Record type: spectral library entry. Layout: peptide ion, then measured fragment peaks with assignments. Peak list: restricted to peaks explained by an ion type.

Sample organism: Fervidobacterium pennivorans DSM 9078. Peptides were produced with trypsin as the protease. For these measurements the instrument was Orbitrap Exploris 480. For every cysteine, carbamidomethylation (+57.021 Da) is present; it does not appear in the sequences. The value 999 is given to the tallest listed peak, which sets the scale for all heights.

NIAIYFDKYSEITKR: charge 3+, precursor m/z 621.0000
120.081 : 219 [F immonium]
136.076 : 381 [Y immonium]
157.133 : 156 [int(IA-CO)]
175.119 : 396 [y1]
185.128 : 135 [int(IA)]
187.144 : 64 [int(IT-CO)]
200.139 : 999 [a2]
215.139 : 63 [int(IT)]
228.134 : 360 [b2]
244.129 : 73 [int(DK)]
249.160 : 63 [int(IY-CO)]
277.155 : 49 [int(IY)]
283.144 : 81 [int(YF-CO)]
299.172 : 174 [b3]
311.138 : 32 [int(YF)]
348.193 : 80 [int(AIY)]
426.166 : 70 [int(YFD)]
512.794 : 76 [y8++]
517.346 : 67 [y4]
554.258 : 51 [int(YFDK)]
570.308 : 62 [y9++]
643.840 : 139 [y10++]
646.385 : 46 [y5]
725.371 : 344 [y11++]
733.420 : 222 [y6]
781.914 : 126 [y12++]
817.432 : 385 [y13++]
896.484 : 334 [y7]
1024.579 : 137 [y8]
1139.604 : 176 [y9]
1286.668 : 133 [y10]
1449.732 : 71 [y11]
Estimated probability: 99%

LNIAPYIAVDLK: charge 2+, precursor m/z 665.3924
129.102 : 394 [y1-H2O]
130.086 : 41 [y1-NH3]
136.076 : 177 [Y immonium]
147.113 : 93 [y1]
200.139 : 111 [a2]
211.108 : 101 [b2-NH3]
228.134 : 999 [b2]
242.186 : 76 [y2-H2O]
260.197 : 88 [y2]
284.199 : 36 [int(IAV)]
286.140 : 68 [int(AVD)]
299.172 : 76 [int(NIA)]
341.218 : 190 [b3]
374.205 : 69 [int(PYI)]
399.220 : 44 [int(IAVD)]
445.245 : 169 [int(IAPY)]
459.767 : 41 [y8++]
474.295 : 45 [y4]
545.329 : 118 [y5]
658.414 : 58 [y6]
821.472 : 50 [y7]
918.529 : 444 [y8]
989.566 : 167 [y9]
1102.655 : 50 [y10]
Estimated probability: 99%

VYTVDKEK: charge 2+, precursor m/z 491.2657
129.102 : 521 [y1-H2O]
130.086 : 157 [y1-NH3]
136.076 : 999 [Y immonium]
147.113 : 328 [y1]
173.128 : 154 [int(TV-CO)]
183.113 : 34 [int(TV-H2O)]
201.123 : 141 [int(TV)]
216.135 : 27 [int(DK-CO)]
235.144 : 742 [a2]
237.123 : 41 [int(YT-CO)]
244.129 : 177 [int(DK)]
247.109 : 20 [int(YT-H2O)]
258.144 : 80 [y2-H2O]
263.139 : 182 [b2]
265.119 : 49 [int(YT)]
276.155 : 66 [y2]
316.150 : 65 [int(TVD)]
346.176 : 71 [b3-H2O]
351.195 : 20 [y6-H2O++]
360.202 : 35 [y6++]
364.188 : 30 [b3]
373.171 : 41 [int(DKE)]
386.243 : 19 [y3-H2O]
404.250 : 134 [y3]
432.726 : 45 [y7-H2O++]
441.732 : 82 [y7++]
444.247 : 45 [int(TVDK)]
501.271 : 26 [y4-H2O]
519.277 : 154 [y4]
618.345 : 166 [y5]
701.382 : 46 [y6-H2O]
719.392 : 697 [y6]
864.448 : 98 [y7-H2O]
882.457 : 279 [y7]
Estimated probability: 99%

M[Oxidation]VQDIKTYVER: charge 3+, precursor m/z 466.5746
136.076 : 569 [Y immonium]
158.092 : 69 [y1-NH3]
175.119 : 478 [y1]
219.116 : 438 [a2]
304.162 : 143 [y2]
311.171 : 99 [b3-CH4SO]
398.222 : 153 [y6++]
403.230 : 350 [y3]
454.762 : 93 [y7++]
490.195 : 77 [b4]
539.280 : 87 [b5-CH4SO]
566.293 : 470 [y4]
576.310 : 80 [y9++]
649.328 : 93 [y5-H2O]
667.340 : 999 [y5]
795.436 : 240 [y6]
908.514 : 88 [y7]
Estimated probability: 99%

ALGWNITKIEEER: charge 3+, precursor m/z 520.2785
157.133 : 999 [a2]
159.091 : 231 [W immonium]
175.119 : 237 [y1]
185.128 : 244 [b2]
304.161 : 170 [y2]
358.150 : 214 [int(GWN)]
402.216 : 27 [y6++]
433.205 : 67 [y3]
452.740 : 56 [y7++]
471.233 : 39 [int(LGWN)]
509.280 : 34 [y8++]
557.790 : 34 [y9-NH3++]
562.242 : 153 [y4]
566.302 : 169 [y9++]
659.338 : 59 [y10++]
675.329 : 258 [y5]
678.847 : 27 [y11-H2O++]
679.342 : 64 [y11-NH3++]
687.853 : 384 [y11++]
744.389 : 28 [y12++]
803.423 : 227 [y6]
887.450 : 41 [y7-NH3]
904.471 : 630 [y7]
1017.556 : 157 [y8]
1114.571 : 54 [y9-NH3]
1131.597 : 173 [y9]
Estimated probability: 99%